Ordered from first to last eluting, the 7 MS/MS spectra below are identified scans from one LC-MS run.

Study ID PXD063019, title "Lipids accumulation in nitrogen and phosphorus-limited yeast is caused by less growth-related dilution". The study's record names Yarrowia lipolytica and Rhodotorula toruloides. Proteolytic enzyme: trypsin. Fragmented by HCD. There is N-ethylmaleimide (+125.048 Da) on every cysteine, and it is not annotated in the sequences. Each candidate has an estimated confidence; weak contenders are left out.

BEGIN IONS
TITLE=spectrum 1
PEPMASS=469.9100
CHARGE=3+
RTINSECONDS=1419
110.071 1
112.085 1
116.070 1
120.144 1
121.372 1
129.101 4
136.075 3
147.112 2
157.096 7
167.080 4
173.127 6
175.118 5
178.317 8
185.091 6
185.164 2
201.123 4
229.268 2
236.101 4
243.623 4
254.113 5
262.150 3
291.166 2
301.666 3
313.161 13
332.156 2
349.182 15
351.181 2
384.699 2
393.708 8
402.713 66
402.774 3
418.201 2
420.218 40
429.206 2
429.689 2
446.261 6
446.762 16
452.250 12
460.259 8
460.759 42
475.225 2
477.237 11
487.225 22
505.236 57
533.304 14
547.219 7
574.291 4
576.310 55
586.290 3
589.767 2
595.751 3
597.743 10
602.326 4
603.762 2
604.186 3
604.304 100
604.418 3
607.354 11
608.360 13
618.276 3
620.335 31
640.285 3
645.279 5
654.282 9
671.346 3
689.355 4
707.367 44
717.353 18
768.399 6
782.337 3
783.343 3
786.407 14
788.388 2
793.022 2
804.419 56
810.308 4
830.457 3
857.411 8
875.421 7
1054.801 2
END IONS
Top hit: RSSSSVPSSLASSR [very strong, 99%]
Modifications: none
Share of listed intensity explained: 72%
Observed mass: 1406.708 Da
Peaks accounted for: y1 = 175.12, y2 = 262.15, y3 = 349.18, y4 = 420.22, y5 = 533.30, y6 = 620.34, y7 = 707.37, y8 = 804.42, y8++ = 402.71, y9++ = 452.25, b4 = 418.20, b5 = 505.24, b6 = 604.30, b7++ = 351.18, b8 = 788.39, b9 = 875.42, y3-NH3 = 332.16, y6-H2O = 602.33, y6-H2O++ = 301.67, y7-H2O = 689.36, y8-H2O = 786.41, y8-H2O++ = 393.71, b3-H2O = 313.16, b5-H2O = 487.23, b6-H2O = 586.29, b9-H2O = 857.41, b9-H2O++ = 429.21, a5 = 477.24, a6 = 576.31, int(PS-CO) = 157.10, int(PS-H2O) = 167.08, int(SL-CO) = 173.13, int(PS) = 185.09, int(SL) = 201.12, immonium R-NH3 = 112.09

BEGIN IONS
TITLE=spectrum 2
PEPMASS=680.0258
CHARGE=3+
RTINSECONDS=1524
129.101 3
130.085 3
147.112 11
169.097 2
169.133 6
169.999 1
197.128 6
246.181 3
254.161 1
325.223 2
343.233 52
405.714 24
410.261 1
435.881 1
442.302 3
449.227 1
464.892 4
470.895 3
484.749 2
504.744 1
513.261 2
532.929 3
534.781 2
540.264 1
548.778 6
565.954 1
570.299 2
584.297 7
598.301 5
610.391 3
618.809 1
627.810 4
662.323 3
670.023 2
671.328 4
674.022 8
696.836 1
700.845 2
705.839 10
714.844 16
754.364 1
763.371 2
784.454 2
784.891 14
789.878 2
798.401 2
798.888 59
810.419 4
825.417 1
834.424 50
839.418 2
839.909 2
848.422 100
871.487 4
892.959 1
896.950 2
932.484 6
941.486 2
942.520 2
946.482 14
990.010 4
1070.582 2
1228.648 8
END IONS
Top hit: RPRPSTDSAGAASSSPAVPVK [very strong, 99%]
Modifications: none
Share of listed intensity explained: 80%
Observed mass: 2037.056 Da
Peaks accounted for: y1 = 147.11, y2 = 246.18, y3 = 343.23, y4 = 442.30, y6 = 610.39, y8 = 784.45, y9 = 871.49, y10 = 942.52, y12 = 1070.58, y14 = 1228.65, y19++ = 892.96, y20++ = 941.49, b2 = 254.16, b3 = 410.26, b7 = 810.42, b7++ = 405.71, b8++ = 449.23, b9++ = 484.75, b10++ = 513.26, b11++ = 548.78, b12++ = 584.30, b13++ = 627.81, b14++ = 671.33, b15++ = 714.84, b16++ = 763.37, b17++ = 798.89, b18++ = 848.42, b19++ = 896.95, b20++ = 946.48, y1-H2O = 129.10, y1-NH3 = 130.09, y3-H2O = 325.22, y20-H2O++ = 932.48, b10-NH3++ = 504.74, b11-NH3++ = 540.26, b13-H2O++ = 618.81, b14-H2O++ = 662.32, b15-H2O++ = 705.84, b16-H2O++ = 754.36, b17-H2O++ = 789.88, b18-H2O++ = 839.42, b18-NH3++ = 839.91, precursor-H2O+++ = 674.02, int(PA) = 169.10, int(VP-CO) = 169.13, int(VP) = 197.13

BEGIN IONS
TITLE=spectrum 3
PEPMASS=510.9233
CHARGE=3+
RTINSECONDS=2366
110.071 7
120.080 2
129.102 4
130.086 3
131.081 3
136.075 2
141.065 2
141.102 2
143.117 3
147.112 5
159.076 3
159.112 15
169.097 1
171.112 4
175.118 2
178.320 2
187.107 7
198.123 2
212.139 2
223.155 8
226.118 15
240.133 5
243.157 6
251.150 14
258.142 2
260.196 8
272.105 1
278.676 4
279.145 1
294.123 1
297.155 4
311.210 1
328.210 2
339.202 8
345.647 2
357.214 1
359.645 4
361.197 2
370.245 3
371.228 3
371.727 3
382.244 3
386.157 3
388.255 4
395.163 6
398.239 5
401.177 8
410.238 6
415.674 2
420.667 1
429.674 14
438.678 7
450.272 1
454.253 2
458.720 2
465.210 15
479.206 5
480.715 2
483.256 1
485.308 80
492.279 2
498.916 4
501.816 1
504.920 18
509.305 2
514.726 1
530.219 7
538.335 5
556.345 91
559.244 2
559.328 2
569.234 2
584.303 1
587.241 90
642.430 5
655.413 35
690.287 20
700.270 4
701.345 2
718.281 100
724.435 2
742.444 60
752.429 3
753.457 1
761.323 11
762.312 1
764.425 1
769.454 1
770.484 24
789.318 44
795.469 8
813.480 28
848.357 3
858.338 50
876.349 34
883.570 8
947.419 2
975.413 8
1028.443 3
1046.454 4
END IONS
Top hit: REDEGMASVAPQIK [very strong, 99%]
Modifications: none
Share of listed intensity explained: 86%
Observed mass: 1529.748 Da
Peaks accounted for: y1 = 147.11, y2 = 260.20, y3 = 388.26, y4 = 485.31, y4++ = 243.16, y5 = 556.35, y5++ = 278.68, y6 = 655.41, y6++ = 328.21, y7 = 742.44, y7++ = 371.73, y8 = 813.48, b3 = 401.18, b4 = 530.22, b5 = 587.24, b5++ = 294.12, b6 = 718.28, b6++ = 359.65, b7 = 789.32, b7++ = 395.16, b8 = 876.35, b8++ = 438.68, b9 = 975.41, b10 = 1046.45, y1-H2O = 129.10, y1-NH3 = 130.09, y3-H2O = 370.25, y3-NH3 = 371.23, y7-H2O = 724.44, y8-H2O = 795.47, y8-H2O++ = 398.24, b5-H2O = 569.23, b6-H2O = 700.27, b7-H2O++ = 386.16, b8-H2O = 858.34, b8-H2O++ = 429.67, b9-H2O++ = 479.21, b10-H2O = 1028.44, b10-H2O++ = 514.73, a5 = 559.24, a6 = 690.29, a7 = 761.32, a8 = 848.36, a9 = 947.42, precursor-H2O+++ = 504.92, int(AS-CO) = 131.08, int(AS-H2O) = 141.07, int(AP-CO) = 141.10, int(VA-CO) = 143.12, int(AS) = 159.08, int(SV-CO) = 159.11, int(AP) = 169.10, int(VA) = 171.11, int(SV) = 187.11, int(PQ-CO) = 198.12, int(PQ) = 226.12, int(ASV-H2O) = 240.13, int(ASV) = 258.14, int(APQ) = 297.16, int(PQI) = 339.20, int(APQI) = 410.24

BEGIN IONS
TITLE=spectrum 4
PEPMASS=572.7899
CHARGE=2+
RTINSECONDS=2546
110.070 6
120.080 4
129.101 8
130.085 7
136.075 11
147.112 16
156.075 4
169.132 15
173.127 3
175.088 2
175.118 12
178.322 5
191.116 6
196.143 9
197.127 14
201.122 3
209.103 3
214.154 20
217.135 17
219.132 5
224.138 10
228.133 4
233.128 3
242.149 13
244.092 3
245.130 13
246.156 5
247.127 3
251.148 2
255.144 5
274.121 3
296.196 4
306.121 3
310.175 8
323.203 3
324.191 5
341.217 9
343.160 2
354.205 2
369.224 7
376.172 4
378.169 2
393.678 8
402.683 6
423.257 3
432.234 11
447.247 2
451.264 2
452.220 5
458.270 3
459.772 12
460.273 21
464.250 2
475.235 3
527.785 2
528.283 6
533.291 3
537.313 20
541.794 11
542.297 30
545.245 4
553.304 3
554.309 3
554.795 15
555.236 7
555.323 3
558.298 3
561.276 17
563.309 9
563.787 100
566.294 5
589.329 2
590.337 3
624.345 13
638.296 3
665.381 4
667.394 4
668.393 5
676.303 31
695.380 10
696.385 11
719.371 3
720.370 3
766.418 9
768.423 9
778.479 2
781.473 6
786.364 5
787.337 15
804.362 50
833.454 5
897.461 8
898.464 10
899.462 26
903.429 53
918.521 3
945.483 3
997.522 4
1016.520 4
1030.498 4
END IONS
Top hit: QLVQDEWAR [very strong, 99%]
Modifications: none
Share of listed intensity explained: 43%
Observed mass: 1143.565 Da
Peaks accounted for: y1 = 175.12, y2 = 246.16, y3 = 432.23, y4 = 561.28, y5 = 676.30, y6 = 804.36, y6++ = 402.68, y7 = 903.43, y7++ = 452.22, y8 = 1016.52, b2 = 242.15, b3 = 341.22, y6-NH3 = 787.34, y6-H2O++ = 393.68, b2-H2O = 224.14, b3-H2O = 323.20, b3-NH3 = 324.19, b4-H2O = 451.26, b5-H2O = 566.29, a2 = 214.15, precursor-H2O++ = 563.79, int(VQ) = 228.13, int(QD) = 244.09, int(VQD) = 343.16

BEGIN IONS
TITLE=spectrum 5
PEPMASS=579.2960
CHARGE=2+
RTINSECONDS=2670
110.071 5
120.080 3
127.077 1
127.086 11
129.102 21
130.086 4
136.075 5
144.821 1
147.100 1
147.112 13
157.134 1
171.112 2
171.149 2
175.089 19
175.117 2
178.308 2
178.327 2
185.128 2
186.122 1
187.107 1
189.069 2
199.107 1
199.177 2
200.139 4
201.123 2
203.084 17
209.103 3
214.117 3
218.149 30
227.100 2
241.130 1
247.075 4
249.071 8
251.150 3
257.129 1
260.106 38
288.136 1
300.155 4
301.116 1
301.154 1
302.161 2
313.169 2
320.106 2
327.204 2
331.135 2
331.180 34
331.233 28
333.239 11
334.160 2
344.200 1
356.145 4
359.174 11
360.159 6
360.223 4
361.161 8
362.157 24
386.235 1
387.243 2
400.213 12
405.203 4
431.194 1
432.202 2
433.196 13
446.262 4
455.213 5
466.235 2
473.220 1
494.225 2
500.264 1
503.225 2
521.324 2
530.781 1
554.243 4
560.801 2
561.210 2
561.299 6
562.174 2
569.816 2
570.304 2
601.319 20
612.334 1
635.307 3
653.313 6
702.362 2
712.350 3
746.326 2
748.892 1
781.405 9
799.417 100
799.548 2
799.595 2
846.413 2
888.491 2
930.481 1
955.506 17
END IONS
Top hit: AMGVPTPEEVK [very strong, 99%]
Modifications: none
Share of listed intensity explained: 56%
Observed mass: 1156.577 Da
Peaks accounted for: y1 = 147.11, y5 = 601.32, y6 = 702.36, y7 = 799.42, y7++ = 400.21, y9 = 955.51, b2 = 203.08, b3 = 260.11, b4 = 359.17, y1-H2O = 129.10, y1-NH3 = 130.09, y7-H2O = 781.41, a2 = 175.09, a4 = 331.18, int(PT-CO) = 171.11, int(MG) = 189.07, int(PT) = 199.11, int(PE) = 227.10, int(MGV) = 288.14, int(PEE) = 356.15, int(PEEV) = 455.21, int(PTPEE) = 554.24, int(PTPEEV) = 653.31

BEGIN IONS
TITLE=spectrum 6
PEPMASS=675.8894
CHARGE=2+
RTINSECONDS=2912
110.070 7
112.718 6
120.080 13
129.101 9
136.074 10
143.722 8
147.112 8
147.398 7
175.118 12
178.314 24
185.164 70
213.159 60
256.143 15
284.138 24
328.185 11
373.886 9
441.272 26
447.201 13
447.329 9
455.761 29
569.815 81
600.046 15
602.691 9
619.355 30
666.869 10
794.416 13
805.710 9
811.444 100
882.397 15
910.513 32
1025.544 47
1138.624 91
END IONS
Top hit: LVLDVPRPENAK [very strong, 99%]
Modifications: none
Share of listed intensity explained: 74%
Observed mass: 1349.764 Da
Peaks accounted for: y1 = 147.11, y7 = 811.44, y8 = 910.51, y8++ = 455.76, y9 = 1025.54, y10 = 1138.62, y10++ = 569.82, y11++ = 619.36, b2 = 213.16, b4 = 441.27, y1-H2O = 129.10, y7-NH3 = 794.42, a2 = 185.16, int(VLD) = 328.19

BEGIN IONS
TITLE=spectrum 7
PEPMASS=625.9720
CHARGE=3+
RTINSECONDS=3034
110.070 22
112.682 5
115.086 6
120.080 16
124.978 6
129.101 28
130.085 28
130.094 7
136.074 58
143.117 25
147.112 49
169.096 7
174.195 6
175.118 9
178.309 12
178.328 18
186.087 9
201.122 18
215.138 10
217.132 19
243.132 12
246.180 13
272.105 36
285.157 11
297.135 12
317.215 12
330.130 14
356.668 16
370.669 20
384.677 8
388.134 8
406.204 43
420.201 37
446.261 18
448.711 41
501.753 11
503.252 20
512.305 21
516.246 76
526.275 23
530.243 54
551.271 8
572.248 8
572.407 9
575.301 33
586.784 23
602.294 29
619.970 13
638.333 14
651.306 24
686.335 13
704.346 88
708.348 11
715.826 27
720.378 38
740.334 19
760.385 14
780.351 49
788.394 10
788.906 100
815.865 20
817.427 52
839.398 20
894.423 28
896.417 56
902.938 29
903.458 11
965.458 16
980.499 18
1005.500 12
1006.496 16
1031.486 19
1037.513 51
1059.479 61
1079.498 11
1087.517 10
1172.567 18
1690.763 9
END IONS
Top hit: ACHRFVGYLEEEAVK [very strong, 99%]
Modifications: only the fixed ones
Share of listed intensity explained: 72%
Observed mass: 1874.894 Da
Peaks accounted for: y1 = 147.11, y2 = 246.18, y3 = 317.22, y4 = 446.26, y5 = 575.30, y6 = 704.35, y7 = 817.43, y8 = 980.50, y9 = 1037.51, y12++ = 720.38, y13++ = 788.91, y13+++ = 526.28, y14++ = 902.94, y14+++ = 602.29, b4++ = 297.14, b5 = 740.33, b5++ = 370.67, b6 = 839.40, b6++ = 420.20, b7 = 896.42, b7++ = 448.71, b8 = 1059.48, b8++ = 530.24, b9 = 1172.57, b9++ = 586.78, b10++ = 651.31, b11++ = 715.83, b12++ = 780.35, b13++ = 815.87, y1-H2O = 129.10, y1-NH3 = 130.09, y6-H2O = 686.34, y14-NH3++ = 894.42, a2 = 272.11, a8 = 1031.49, precursor-H2O+++ = 619.97, int(LE-CO) = 215.14, int(LE) = 243.13, int(EEA) = 330.13, int(EEE) = 388.13, immonium H = 110.07, immonium F = 120.08, immonium Y = 136.07